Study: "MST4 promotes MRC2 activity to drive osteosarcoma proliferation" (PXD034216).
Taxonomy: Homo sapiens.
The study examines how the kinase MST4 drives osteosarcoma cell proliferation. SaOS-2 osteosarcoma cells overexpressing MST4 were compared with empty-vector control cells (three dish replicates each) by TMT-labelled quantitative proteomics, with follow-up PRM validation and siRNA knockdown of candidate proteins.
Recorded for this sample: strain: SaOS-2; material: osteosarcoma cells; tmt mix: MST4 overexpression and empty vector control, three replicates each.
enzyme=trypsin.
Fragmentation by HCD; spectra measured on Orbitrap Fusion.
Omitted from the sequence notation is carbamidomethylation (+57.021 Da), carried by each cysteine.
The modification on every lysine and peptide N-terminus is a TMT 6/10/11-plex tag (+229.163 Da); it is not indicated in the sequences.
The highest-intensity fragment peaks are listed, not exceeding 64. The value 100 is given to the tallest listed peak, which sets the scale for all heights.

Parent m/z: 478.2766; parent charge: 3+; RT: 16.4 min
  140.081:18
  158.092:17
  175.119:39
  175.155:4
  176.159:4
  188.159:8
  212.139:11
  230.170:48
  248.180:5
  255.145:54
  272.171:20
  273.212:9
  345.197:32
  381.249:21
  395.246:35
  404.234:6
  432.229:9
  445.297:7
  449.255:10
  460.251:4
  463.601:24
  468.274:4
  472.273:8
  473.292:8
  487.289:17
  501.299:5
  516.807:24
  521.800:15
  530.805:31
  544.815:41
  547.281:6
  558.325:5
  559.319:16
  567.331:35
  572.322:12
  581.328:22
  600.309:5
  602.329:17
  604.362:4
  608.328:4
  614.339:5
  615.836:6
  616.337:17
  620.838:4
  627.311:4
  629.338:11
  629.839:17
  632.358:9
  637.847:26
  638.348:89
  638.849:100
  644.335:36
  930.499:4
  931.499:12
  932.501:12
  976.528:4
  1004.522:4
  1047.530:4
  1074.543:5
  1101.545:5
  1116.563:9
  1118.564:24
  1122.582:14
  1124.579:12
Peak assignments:
  158.09 y1-NH3
  175.12 y1
  230.17 cleaved tag
  255.15 y2-NH3
  272.17 y2
  345.20 b1
  395.25 b3(2+)
  404.23 a2
  432.23 b2
  460.25 y4
  472.27 precursor-H2O(3+)
  487.29 b5(2+)
  501.30 y7(2+)
  521.80 b6-H2O(2+)
  530.81 b6(2+)
  544.82 y8(2+)
  547.28 y5
  572.32 b7-H2O(2+)
  581.33 b7(2+)
  627.31 y6-NH3
  644.34 y6
First choice: DSKPSSTPR [99%]
Chemical formula: C55[13C]8H107N15[15N]2O20
Bonds covered: 8 of 8
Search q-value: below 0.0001
Precursor neutral mass: 1431.808 Da